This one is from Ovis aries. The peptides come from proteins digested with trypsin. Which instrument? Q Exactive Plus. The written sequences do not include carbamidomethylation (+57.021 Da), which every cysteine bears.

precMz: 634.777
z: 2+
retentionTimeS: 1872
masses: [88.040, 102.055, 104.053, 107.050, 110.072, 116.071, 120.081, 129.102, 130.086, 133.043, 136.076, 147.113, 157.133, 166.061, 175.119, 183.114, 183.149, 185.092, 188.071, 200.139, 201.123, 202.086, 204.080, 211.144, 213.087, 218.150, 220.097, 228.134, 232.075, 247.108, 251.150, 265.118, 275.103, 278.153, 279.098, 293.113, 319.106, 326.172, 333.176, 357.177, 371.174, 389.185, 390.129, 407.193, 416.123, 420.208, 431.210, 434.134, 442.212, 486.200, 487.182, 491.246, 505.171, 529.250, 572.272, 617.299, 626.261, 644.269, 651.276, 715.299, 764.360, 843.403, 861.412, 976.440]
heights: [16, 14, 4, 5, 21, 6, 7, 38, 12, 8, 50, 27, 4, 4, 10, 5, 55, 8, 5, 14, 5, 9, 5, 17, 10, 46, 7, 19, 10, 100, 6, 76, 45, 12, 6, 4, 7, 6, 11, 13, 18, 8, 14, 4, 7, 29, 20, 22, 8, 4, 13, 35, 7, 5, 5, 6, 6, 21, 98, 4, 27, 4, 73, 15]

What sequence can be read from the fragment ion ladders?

The neutral mass is 1267.539 Da for the 2+ precursor at m/z 634.777.

Here is the y series, read from the C-terminus and starting from water plus a proton (19.018):
y1 147.113: +128.095 = K
y2 218.150: +71.037 = A
y3 333.176: +115.026 = D
y4 420.208: +87.032 = S
y5 491.246: +71.038 = A
y6 651.276: +160.030 = C(+57.02)
y7 764.360: +113.084 = L/I
y8 861.412: +97.052 = P
y9 976.440: +115.028 = D
From the last y ion to the whole peptide (MH+): 292.11 = a gap (could be E + Y, in either order)

Combined: [292.11]DPLCASDAK. These steps give only the mass of each gap. Mass does not tell L from I, so L stands for either.

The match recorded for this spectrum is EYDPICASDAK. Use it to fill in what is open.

292.11: EY, 292.106 by calculation
Calculated mass 1267.539 Da; observed 1267.539 Da.

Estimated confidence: almost certain
Fragment annotation:
* 651.276 = y6
* 265.118 = a2
* 861.412 = y8
* 183.149 = internal-PI-CO
* 136.076 = imm Y
* 218.150 = y2
* 275.103 = b2-H2O
* 129.102 = y1-H2O
* 491.246 = y5
* 420.208 = y4
* 147.113 = y1
* 764.360 = y7
* 434.134 = internal-CASD
* 644.269 = internal-PICASD
* 431.210 = y8 2+
* 371.174 = internal-PIC
* 211.144 = internal-PI
* 88.040 = imm D
* 976.440 = y9
* 200.139 = y2-H2O
* 390.129 = b3-H2O
* 102.055 = a1
* 487.182 = b4-H2O
* 130.086 = y1-NH3
* 333.176 = y3
* 232.075 = internal-CA
* 213.087 = internal-DP
* 133.043 = imm C(cam)
* 185.092 = internal-DP-CO
* 442.212 = internal-PICA
* 319.106 = internal-CAS
* 279.098 = internal-YD
* 326.172 = internal-DPI
* 626.261 = parent-NH3 2+
* 201.123 = y2-NH3
* 204.080 = internal-CA-CO
* 293.113 = b2
* 843.403 = y8-H2O
* 486.200 = internal-DPIC